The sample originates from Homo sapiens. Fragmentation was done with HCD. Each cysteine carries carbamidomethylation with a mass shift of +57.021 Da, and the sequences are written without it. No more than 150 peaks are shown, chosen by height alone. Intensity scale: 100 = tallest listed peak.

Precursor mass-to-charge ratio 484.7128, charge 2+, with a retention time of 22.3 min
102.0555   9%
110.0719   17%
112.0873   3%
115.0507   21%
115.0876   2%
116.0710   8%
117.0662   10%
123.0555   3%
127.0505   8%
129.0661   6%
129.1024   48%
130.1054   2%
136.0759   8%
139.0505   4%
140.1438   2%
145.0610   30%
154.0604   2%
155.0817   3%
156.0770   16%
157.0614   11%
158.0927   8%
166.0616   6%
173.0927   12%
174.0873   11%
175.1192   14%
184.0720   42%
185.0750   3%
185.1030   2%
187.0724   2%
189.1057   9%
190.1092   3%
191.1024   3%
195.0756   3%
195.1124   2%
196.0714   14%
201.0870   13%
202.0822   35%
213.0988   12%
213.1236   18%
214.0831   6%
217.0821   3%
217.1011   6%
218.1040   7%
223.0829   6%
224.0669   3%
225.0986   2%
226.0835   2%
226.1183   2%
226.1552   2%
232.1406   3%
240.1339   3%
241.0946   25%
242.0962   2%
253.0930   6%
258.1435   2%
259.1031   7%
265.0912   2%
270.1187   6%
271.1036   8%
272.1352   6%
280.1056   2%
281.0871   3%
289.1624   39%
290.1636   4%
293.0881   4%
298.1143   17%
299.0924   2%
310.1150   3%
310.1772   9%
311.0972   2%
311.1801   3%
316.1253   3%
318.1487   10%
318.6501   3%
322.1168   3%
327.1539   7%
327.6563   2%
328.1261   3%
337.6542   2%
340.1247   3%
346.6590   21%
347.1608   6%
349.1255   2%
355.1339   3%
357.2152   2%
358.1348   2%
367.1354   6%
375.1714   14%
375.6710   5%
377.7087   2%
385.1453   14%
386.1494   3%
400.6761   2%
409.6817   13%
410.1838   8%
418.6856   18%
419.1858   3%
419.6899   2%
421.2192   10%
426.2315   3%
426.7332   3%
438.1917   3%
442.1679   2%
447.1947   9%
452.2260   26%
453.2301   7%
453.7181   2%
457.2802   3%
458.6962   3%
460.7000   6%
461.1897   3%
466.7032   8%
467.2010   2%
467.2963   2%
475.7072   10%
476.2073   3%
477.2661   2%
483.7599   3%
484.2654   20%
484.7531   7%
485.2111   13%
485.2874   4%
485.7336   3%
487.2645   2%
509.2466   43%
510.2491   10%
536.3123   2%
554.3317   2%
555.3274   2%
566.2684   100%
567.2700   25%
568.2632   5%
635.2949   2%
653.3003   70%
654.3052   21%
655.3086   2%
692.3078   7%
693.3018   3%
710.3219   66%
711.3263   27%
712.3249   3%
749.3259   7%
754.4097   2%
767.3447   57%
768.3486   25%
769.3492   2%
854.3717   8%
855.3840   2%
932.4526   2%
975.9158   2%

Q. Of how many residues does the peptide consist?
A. A total of 12 residues.

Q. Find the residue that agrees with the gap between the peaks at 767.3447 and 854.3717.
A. A residue mass of 87.0320, that of serine (S), matches the observed gap of 87.0270.

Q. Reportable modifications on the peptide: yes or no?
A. No, there is none to report.

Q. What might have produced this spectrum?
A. GGSGGSGGYGGR (99%)

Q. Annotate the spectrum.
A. 112.09 R-NH3 immonium, 115.05 b2, 117.07 internal-GS-CO, 127.05 internal-GS-H2O, 136.08 Y immonium, 145.06 internal-GS, 158.09 y1-NH3, 174.09 a3, 175.12 y1, 184.07 b3-H2O, 185.08 b3-H2O M+1, 202.08 b3, 232.14 y2, 241.09 b4-H2O, 242.10 b4-H2O M+1, 259.10 b4, 272.14 y3-NH3, 289.16 y3, 290.16 y3 M+1, 298.11 b5-H2O, 316.13 b5, 318.15 y7-H2O++, 318.65 y7-H2O++ M+1, 327.15 y7++, 327.66 y7++ M+1, 346.66 y8-H2O++, 347.16 y8-H2O++ M+1, 375.17 y9-H2O++, 375.67 y9-H2O++ M+1, 385.15 b6-H2O, 386.15 b6-H2O M+1, 418.69 y10-H2O++, 419.19 y10-H2O++ M+1, 419.69 y10-H2O++ M+2, 442.17 b7-H2O, 447.19 y11-H2O++, 452.23 y4, 453.23 y4 M+1, 475.71 p-H2O++, 476.21 p-H2O++ M+1, 509.25 y5, 510.25 y5 M+1, 566.27 y6, 567.27 y6 M+1, 635.29 y7-H2O, 653.30 y7, 654.31 y7 M+1, 655.31 y7 M+2, 692.31 y8-H2O, 693.30 y8-NH3, 710.32 y8, 711.33 y8 M+1, 712.32 y8 M+2, 749.33 y9-H2O, 767.34 y9, 768.35 y9 M+1, 769.35 y9 M+2, 854.37 y10

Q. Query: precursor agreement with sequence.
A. m/z calculated: 484.7127. Resulting error: +0.3 ppm.